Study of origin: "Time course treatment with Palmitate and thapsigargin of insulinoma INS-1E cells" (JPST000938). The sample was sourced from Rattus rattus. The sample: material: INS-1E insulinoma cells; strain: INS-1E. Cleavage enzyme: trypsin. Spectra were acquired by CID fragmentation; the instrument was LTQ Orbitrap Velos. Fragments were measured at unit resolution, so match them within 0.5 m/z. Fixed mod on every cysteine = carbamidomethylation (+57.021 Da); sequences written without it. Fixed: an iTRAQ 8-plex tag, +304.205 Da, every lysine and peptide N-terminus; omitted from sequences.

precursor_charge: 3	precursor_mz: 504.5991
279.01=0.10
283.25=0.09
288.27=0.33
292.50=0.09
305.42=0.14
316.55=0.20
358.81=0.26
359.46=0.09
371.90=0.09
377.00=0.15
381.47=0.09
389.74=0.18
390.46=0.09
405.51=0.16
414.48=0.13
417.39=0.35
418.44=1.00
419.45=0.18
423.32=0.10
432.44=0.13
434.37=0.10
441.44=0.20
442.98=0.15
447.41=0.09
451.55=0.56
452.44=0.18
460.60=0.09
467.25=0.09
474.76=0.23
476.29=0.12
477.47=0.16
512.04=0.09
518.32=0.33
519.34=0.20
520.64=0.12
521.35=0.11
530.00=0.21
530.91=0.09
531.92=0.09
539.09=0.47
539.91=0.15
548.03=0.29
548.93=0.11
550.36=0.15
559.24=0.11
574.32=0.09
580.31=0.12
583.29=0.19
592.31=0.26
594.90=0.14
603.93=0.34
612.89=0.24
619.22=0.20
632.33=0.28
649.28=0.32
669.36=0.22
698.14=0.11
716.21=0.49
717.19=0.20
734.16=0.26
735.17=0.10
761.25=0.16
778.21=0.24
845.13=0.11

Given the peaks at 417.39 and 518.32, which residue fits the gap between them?
Observed 100.93, residue mass 101.05, matched to threonine (T).

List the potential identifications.
  LSSGEDTTELR	0.99

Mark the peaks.
288.27 (y2) | 417.39 (y3) | 518.32 (y4) | 619.22 (y5) | 432.44 (y7++) | 460.60 (y8++) | 418.44 (b1) | 592.31 (b3) | 649.28 (b4) | 389.74 (b5++) | 447.41 (b6++) | 612.89 (b9++) | 669.36 (b10++) | 574.32 (b3-H2O) | 603.93 (b9-H2O++) | 419.45 (b1 iso1)